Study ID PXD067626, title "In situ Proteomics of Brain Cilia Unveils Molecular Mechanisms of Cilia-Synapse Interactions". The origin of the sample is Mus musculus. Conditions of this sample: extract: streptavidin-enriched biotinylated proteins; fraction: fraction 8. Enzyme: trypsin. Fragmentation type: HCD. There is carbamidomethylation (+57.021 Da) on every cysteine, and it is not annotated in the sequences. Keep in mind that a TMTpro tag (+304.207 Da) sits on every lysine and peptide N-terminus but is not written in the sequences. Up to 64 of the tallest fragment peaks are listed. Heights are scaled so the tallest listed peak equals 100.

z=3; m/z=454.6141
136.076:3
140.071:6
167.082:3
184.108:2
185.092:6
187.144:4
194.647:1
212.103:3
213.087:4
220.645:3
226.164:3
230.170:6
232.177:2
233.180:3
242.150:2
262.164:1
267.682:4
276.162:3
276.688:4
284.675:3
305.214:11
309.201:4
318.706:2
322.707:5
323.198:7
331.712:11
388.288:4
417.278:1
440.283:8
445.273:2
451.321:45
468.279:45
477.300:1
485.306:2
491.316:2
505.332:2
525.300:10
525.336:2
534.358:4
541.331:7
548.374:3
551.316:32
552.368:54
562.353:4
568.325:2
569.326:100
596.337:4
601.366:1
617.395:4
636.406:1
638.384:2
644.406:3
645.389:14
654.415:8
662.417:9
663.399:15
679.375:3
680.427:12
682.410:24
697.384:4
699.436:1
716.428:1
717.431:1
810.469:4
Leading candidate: SGFTITK (confidence 80%)
Fragment matches: y1 at 451.321, y1^2 at 226.164, y2 at 552.368, y2^2 at 276.688, b3 at 596.337, b4 at 697.384, b5 at 810.469, y2-H2O at 534.358, y2-H2O^2 at 267.682, b4-H2O at 679.375, cleaved tag at 305.214